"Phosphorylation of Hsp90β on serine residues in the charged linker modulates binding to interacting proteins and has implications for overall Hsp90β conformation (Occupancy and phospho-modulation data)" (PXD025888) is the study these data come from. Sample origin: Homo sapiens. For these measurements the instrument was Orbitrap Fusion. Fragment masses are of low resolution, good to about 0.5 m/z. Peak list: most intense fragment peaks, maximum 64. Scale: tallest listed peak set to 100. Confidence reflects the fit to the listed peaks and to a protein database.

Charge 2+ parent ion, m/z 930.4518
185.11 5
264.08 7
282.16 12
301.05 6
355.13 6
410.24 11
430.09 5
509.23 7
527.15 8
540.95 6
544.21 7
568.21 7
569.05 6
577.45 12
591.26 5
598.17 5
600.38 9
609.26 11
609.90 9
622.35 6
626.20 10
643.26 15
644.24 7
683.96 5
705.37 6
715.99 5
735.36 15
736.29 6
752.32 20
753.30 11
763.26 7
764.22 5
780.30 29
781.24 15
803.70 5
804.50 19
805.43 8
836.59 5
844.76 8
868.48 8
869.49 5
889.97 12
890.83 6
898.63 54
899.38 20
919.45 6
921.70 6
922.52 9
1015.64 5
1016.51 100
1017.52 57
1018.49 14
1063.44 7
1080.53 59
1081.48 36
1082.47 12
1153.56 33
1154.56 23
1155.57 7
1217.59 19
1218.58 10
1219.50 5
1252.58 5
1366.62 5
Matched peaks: 185.11 y1 +R[Label:13C(6)15N(4)] | 282.16 y2 +P | 410.24 y3 +Q | 509.23 y4 +V | 622.35 y5 +L | 868.48 y7 +VM[Oxidation] | 1080.53 y9 +PD | 540.95 y9^2 | 1217.59 y10 +H | 609.26 y10^2 | 715.99 y12^2 +NV | 301.05 b3 +GDQ | 430.09 b4 +E | 544.21 b5 +N | 643.26 b6 +V | 780.30 b7 +H | 264.08 y2-H2O | 600.38 y10-H2O^2 | 527.15 b5-NH3 | 626.20 b6-NH3 | 763.26 b7-NH3 | 752.32 a7 | 644.24 b6+i | 764.22 b7-NH3+i | 781.24 b7+i | 869.49 y7+i | 1081.48 y9+i | 1218.58 y10+i
Candidate sequences:
1. GDQENVHPDVM[Oxidation]LVQPR[Label:13C(6)15N(4)] (prob. 0.99)
Modified residues: oxidation on M11 and a heavy SILAC label on R16
Molecular formula: C71[13C]6H124N20[15N]4O27S
Theoretical neutral mass: 1858.8871 Da
Bond coverage: 11 of 15
Protein match: Importin subunit beta-1 (KPNB1, Q14974)
Protein positions: 778-793
Precursor neutral mass: 1858.889 Da
Residues whose order the peaks leave open: G1-Q3, P8-D9, V10-M11